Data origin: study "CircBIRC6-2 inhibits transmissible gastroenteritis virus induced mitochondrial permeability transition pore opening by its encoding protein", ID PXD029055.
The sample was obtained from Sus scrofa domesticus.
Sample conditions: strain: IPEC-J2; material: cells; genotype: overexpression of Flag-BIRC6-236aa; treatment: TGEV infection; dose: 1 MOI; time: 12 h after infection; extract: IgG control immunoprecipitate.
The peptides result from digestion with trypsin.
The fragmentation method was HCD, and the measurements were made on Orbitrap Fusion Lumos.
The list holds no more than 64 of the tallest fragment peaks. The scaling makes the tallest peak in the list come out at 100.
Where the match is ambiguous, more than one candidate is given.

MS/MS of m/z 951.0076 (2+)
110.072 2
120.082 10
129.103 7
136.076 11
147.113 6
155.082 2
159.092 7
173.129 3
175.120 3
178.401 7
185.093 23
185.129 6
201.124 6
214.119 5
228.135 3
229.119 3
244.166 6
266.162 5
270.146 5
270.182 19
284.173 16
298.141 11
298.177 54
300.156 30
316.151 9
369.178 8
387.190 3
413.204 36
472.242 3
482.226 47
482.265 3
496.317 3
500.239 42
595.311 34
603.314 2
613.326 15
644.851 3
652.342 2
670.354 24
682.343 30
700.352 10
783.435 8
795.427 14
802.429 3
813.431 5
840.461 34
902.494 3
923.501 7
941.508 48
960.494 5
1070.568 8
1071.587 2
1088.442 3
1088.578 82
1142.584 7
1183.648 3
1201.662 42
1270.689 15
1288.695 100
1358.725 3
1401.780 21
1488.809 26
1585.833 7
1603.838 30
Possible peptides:
  (+42.01)-AALDSLSLFTGLGLSEHK - very strong
Monoisotopic mass: 1899.9942 Da | Error: +3.4 ppm | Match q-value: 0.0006 | Observed mass: 1900.001 Da | Stretches of unproven order: A1-A2
Peak assignments:
b13: 1288.695
y10: 1088.578
b3: 298.177
y9: 941.508
b5-H2O: 482.226
y11: 1201.662
b5: 500.239
b4: 413.204
b6-H2O: 595.311
y8: 840.461
b7-H2O: 682.343
internal ALD: 300.156
y15: 1603.838
b15: 1488.809
y6: 670.354
b2: 185.093
b14: 1401.780
a3: 270.182
y2: 284.173
b6: 613.326
b8-H2O: 795.427
internal LDS-H2O: 298.141
b7: 700.352
imm F: 120.082
internal LDS: 316.151
y7: 783.435
y10-H2O: 1070.568
y1-H2O: 129.103
y15-H2O: 1585.833
y9-H2O: 923.501
y1: 147.113
internal SL: 201.124
internal AL: 185.129
b8: 813.431
y2-H2O: 266.162
internal LD: 229.119
internal GLG: 228.135
y12^2: 644.851
y11-H2O: 1183.648
internal SL-CO: 173.129
internal ALDS: 387.190
y15^2: 802.429
a5: 472.242
y6-H2O: 652.342
imm H: 110.072